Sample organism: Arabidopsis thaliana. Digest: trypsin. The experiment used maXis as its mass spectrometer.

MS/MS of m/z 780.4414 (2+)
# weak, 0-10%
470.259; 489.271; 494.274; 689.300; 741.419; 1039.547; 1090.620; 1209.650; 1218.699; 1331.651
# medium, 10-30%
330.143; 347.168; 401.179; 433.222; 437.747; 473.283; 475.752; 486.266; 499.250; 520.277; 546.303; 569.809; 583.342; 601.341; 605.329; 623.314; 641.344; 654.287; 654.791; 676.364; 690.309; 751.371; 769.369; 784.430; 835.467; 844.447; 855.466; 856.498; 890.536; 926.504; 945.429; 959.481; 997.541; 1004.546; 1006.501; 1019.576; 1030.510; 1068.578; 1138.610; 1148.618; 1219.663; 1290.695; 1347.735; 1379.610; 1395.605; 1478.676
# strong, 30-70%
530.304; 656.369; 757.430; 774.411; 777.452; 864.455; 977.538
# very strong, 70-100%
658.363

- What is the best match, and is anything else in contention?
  {"VIEQLLLQETFAR": 0.99}

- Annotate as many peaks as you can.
  470.259 b4, 489.271 y8^2, 494.274 y4, 583.342 b5, 623.314 y5, 751.371 y6, 864.455 y7, 977.538 y8, 1090.620 y9, 1347.735 y11

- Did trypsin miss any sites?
  Count: 0.

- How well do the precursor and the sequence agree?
  Since the calculated m/z is 780.4432, the error works out to -2.3 ppm.

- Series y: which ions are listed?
  y4, y5, y6, y7, y8, y9 and y11.